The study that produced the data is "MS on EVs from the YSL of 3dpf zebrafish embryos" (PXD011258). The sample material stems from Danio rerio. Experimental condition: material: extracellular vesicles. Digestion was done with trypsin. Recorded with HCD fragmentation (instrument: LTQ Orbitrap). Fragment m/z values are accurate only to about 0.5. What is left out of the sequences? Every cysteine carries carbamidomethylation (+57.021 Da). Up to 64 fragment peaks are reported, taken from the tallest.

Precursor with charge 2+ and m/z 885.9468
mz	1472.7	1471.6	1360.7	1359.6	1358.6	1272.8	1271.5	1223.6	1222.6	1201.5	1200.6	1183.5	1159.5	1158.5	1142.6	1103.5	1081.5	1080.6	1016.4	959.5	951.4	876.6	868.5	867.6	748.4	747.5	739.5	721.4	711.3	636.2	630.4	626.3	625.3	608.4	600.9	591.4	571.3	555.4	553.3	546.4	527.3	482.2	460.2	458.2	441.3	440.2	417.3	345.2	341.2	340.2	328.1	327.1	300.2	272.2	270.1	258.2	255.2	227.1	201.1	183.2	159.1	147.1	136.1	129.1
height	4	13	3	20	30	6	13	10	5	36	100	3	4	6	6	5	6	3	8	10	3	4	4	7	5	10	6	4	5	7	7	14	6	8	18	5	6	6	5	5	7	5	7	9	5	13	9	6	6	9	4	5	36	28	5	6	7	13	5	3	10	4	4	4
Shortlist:
#1 WLISAPSGPDGVTSPMR | highly likely
Modified residues: none
Chemical formula: C78H123N21O24S
Precursor mass error: +1.1 ppm
Matched intensity: 58%
Bonds covered: 10 of 16
Protein's organism: Danio rerio
Peak identities: a2 at 272.2 | b2 at 300.2 | b4-H2O at 482.2 | b5-H2O at 553.3 | b5 at 571.3 | y5 at 591.4 | y12++ at 600.9 | y13++ at 636.2 | y7 at 747.5 | y7 iso1 at 748.4 | y9 at 959.5 | y10 at 1016.4 | b11 at 1081.5 | y11 at 1103.5 | y12-NH3 at 1183.5 | y12 at 1200.6 | y12 iso1 at 1201.5 | y13 at 1271.5 | y14 at 1358.6 | y14 iso1 at 1359.6 | y15 at 1471.6 | y15 iso1 at 1472.7